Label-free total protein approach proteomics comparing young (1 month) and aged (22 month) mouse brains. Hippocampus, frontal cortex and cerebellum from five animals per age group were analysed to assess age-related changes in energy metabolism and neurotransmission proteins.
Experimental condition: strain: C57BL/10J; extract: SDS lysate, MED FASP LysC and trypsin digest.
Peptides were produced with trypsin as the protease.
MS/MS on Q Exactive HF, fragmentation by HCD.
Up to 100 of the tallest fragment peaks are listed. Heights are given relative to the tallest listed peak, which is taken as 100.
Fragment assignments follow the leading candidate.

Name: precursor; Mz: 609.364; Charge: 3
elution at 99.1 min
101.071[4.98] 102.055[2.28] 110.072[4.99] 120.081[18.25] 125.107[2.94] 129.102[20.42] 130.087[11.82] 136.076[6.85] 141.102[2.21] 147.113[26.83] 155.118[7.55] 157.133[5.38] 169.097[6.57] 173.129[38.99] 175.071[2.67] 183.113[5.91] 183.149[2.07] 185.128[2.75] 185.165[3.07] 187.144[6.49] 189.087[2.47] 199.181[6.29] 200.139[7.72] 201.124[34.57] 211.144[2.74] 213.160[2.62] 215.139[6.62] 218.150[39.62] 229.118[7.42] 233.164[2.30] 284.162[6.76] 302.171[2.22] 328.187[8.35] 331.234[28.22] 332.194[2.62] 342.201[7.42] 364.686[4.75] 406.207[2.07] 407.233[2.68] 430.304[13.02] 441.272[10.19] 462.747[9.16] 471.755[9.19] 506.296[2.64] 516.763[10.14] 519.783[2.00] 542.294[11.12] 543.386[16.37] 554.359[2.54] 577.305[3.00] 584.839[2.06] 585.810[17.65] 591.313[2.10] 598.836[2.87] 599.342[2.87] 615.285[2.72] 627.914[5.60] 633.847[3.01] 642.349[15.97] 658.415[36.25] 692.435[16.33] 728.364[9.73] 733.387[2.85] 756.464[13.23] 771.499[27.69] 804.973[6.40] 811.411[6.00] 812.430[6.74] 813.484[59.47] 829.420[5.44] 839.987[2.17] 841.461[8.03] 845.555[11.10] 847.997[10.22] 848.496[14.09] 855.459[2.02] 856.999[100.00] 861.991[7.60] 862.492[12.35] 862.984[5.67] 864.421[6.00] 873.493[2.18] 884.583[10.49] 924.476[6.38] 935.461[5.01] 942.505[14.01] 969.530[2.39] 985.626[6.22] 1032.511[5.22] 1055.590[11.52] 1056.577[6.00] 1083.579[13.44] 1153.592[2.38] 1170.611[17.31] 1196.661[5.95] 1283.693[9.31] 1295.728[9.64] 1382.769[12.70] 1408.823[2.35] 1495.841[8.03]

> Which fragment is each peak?
147.113 is y(1), 218.150 is y(2), 331.234 is y(3), 430.304 is y(4), 543.386 is y(5), 658.415 is y(6), 771.499 is y(7), 884.583 is y(8), 985.626 is y(9), 627.914 is y(11)(2+), 692.435 is y(12)(2+), 756.464 is y(13)(2+), 813.484 is y(14)(2+), 856.999 is y(15)(2+), 201.124 is b(2), 728.364 is b(6), 364.686 is b(6)(2+), 841.461 is b(7), 942.505 is b(8), 471.755 is b(8)(2+), 1055.590 is b(9), 584.839 is b(10)(2+), 1283.693 is b(11), 642.349 is b(11)(2+), 1495.841 is b(13), 804.973 is b(14)(2+), 129.102 is y(1)-18, 130.087 is y(1)-17, 200.139 is y(2)-18, 847.997 is y(15)-18(2+), 848.496 is y(15)-17(2+), 183.113 is b(2)-18, 462.747 is b(8)-18(2+), 519.783 is b(9)-17(2+), 633.847 is b(11)-17(2+), 173.129 is a(2), 157.133 is int. IA-28, 185.128 is int. IA, 185.165 is int. IV-28, 187.144 is int. IT-28, 213.160 is int. IV, 215.139 is int. IT, 229.118 is int. LD, 328.187 is int. DIV, 342.201 is int. LLD, 441.272 is int. LDIV, 101.071 is immonium Q, 102.055 is immonium E

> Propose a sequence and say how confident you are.
  LSNQERITLLDIVIAK (confidence 99%)

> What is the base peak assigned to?
m/z 856.999 is labelled y(15)(2+), which refers to the last 15 residues (SNQERITLLDIVIAK), charge 2+.